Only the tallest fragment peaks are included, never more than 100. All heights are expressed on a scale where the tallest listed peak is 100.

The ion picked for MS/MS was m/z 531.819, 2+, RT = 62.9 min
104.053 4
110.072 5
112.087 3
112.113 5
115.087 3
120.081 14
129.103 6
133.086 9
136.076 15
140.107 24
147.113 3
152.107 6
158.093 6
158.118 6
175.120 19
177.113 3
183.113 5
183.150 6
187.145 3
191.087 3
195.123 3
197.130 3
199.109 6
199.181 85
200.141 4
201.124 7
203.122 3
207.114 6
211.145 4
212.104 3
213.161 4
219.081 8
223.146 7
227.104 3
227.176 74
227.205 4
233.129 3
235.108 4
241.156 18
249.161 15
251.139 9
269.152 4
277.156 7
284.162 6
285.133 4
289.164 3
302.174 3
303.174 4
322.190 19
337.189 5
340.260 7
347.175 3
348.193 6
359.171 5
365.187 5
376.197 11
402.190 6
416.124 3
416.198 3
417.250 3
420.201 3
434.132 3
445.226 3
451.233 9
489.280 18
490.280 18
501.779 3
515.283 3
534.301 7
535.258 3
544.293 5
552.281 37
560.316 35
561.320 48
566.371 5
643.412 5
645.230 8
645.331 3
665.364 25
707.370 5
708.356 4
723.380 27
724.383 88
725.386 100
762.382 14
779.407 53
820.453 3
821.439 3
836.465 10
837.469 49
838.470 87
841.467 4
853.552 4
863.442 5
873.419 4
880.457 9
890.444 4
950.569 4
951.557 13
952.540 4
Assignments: none made
Possible peptides: unidentified
Neutral mass: 1061.623 Da

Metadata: The analysed material came from Saccharomyces cerevisiae. Sample conditions: material: mitochondria; method: Orbitrap Exploris 480, DDA positive mode. Proteins were cut into peptides with trypsin.